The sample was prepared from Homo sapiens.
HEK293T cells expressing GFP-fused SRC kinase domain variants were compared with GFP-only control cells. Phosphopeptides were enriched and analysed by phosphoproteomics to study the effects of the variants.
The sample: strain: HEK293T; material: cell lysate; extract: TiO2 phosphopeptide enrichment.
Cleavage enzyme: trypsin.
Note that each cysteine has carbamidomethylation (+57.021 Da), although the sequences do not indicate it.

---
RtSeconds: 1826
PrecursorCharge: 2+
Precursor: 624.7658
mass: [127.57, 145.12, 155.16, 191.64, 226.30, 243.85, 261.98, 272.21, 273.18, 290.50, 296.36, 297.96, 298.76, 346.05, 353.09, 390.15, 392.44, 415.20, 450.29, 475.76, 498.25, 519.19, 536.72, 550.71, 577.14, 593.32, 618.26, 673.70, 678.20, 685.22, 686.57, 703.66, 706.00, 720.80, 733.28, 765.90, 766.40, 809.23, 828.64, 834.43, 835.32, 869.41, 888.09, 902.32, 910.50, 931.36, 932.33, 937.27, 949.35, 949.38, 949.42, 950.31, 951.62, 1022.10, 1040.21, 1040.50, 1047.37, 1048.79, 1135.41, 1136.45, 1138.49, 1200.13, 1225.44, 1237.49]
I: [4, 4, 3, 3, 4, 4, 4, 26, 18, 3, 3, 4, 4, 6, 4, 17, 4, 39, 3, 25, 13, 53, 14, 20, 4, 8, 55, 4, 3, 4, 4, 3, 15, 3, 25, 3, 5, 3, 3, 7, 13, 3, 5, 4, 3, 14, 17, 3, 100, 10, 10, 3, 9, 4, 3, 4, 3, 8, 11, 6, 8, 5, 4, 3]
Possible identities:
1. LWDTDVEY(ph)K, 0.99
Monoisotopic mass: 1247.5111 Da
Precursor error: +4.7 ppm
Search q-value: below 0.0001
Source protein: Transducin beta-like protein 2 (TBL2, Q9Y4P3)
Organism: Homo sapiens
Residues whose order the peaks leave open: L1-W2, Y8-K9
Ions assigned:
| m/z | ion |
|---|---|
| 390.15 | y2 |
| 519.19 | y3 |
| 618.26 | y4 |
| 733.28 | y5 |
| 949.35 | y7 |
| 415.20 | b3 |
| 931.36 | y7-H2O |
| 932.33 | y7-NH3 |